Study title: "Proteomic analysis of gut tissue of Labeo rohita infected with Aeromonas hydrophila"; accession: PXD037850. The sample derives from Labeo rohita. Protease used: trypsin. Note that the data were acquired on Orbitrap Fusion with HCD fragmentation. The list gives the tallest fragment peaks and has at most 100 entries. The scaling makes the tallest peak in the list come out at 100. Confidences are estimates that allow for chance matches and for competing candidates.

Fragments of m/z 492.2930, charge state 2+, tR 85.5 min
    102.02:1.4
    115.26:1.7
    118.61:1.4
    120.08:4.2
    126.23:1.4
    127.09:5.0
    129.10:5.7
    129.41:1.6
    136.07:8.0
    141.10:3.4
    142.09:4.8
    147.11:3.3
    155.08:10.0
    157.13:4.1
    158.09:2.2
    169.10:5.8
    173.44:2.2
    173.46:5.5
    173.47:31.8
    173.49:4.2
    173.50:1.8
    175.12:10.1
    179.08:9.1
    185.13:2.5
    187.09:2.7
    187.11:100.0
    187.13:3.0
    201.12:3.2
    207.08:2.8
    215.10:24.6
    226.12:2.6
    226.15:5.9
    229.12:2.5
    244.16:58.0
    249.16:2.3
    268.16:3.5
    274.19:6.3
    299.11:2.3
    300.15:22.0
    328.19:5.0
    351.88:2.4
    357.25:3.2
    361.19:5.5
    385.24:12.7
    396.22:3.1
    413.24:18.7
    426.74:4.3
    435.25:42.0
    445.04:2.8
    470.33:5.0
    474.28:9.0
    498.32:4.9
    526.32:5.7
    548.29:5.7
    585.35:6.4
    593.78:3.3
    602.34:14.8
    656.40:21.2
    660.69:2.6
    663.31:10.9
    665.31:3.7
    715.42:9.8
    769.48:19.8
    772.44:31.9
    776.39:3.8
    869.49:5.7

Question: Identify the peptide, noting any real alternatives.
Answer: DVLADLIPK
How sure: 99%
Other possibilities: none found

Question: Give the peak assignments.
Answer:
129.10 → y1-H2O
147.11 → y1
157.13 → LA-CO internal
185.13 → LA internal
187.11 → a2
201.12 → DL-CO internal
215.10 → b2
226.15 → y2-H2O
229.12 → DL internal
244.16 → y2
300.15 → LAD internal
328.19 → b3
357.25 → y3
385.24 → y7^2+
413.24 → LADL internal
470.33 → y4
585.35 → y5
656.40 → y6
769.48 → y7

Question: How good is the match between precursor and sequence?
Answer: The m/z should be 492.2922 in theory, so the error is +1.6 ppm.

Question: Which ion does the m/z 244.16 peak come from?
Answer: The signal at m/z 244.16 is annotated y2: the last 2 residues (PK), charge 1+.

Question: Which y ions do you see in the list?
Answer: y1, y2, y3, y4, y5, y6 and y7.

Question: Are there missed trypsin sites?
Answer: No, none.